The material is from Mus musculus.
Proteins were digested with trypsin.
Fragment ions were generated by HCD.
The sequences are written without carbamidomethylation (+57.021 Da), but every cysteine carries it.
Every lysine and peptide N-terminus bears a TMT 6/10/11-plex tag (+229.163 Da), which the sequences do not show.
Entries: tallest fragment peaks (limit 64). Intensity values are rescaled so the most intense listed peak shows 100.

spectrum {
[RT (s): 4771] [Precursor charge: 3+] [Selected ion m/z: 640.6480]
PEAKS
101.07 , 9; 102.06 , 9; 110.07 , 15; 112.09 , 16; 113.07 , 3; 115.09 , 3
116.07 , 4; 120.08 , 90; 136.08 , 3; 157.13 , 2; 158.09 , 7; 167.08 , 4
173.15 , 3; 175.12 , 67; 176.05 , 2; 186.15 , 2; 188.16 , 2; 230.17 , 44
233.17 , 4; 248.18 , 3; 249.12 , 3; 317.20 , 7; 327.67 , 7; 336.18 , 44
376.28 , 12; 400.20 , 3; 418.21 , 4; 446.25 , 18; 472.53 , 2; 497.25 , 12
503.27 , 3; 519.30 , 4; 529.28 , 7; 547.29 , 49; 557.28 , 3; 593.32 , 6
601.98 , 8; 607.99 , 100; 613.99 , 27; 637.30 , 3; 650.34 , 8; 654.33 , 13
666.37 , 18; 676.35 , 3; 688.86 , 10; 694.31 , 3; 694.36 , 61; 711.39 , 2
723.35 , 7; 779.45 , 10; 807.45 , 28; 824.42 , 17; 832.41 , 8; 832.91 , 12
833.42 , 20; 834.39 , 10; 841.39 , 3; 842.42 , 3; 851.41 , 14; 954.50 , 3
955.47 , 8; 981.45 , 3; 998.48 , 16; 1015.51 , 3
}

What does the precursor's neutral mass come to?
First m/z − 1.00728, then × 3: 1918.922 Da.

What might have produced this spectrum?
#1 SETFIFQS[+79.9663]PRQDR [0.99]

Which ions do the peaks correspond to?
* 101.07 = immonium Q
* 102.06 = immonium E
* 112.09 = immonium R-NH3
* 120.08 = immonium F
* 158.09 = y1-NH3
* 175.12 = y1
* 230.17 = cleaved tag
* 249.12 = TF internal
* 317.20 = b1
* 327.67 = y5-NH3^2+
* 336.18 = y5^2+
* 400.20 = y3-H2O
* 418.21 = y3
* 446.25 = b2
* 497.25 = PRQD internal
* 519.30 = a3
* 529.28 = b3-H2O
* 547.29 = b3
* 557.28 = y4-NH3
* 607.99 = precursor-H3PO4^3+
* 654.33 = y5-NH3
* 666.37 = a4
* 676.35 = b4-H2O
* 688.86 = y11-H3PO4^2+
* 694.36 = b4
* 779.45 = a5
* 807.45 = b5
* 824.42 = b12-H3PO4^2+
* 1015.51 = y8-H3PO4